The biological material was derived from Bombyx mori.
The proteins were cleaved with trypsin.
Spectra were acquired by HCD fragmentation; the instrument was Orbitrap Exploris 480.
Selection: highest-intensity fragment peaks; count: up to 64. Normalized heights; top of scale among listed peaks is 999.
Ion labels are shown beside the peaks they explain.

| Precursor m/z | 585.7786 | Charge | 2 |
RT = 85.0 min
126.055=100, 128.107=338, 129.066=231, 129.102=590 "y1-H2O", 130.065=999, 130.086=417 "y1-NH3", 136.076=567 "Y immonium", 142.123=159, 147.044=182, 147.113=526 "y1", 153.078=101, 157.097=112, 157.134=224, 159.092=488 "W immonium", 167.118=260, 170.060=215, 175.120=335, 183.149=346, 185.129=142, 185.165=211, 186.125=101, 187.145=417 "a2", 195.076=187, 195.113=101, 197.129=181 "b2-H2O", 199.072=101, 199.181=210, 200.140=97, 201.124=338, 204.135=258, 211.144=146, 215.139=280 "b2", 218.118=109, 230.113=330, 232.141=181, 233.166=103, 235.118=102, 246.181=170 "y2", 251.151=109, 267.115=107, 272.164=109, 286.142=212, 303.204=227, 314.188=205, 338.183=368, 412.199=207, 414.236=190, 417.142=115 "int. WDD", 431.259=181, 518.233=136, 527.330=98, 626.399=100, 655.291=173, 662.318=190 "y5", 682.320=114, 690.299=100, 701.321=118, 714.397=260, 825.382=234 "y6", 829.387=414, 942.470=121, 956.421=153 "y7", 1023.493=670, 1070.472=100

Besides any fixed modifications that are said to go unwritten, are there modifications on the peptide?
None to report.

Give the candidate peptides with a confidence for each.
LTMYWDDVK [0.99]

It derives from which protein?
Vitellogenin (VG, Q27309), residues 1546 to 1554; the same sequence is also encoded elsewhere (other genes: 1).

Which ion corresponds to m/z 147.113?
m/z 147.113 = y1; the last residue (K), charge 1+.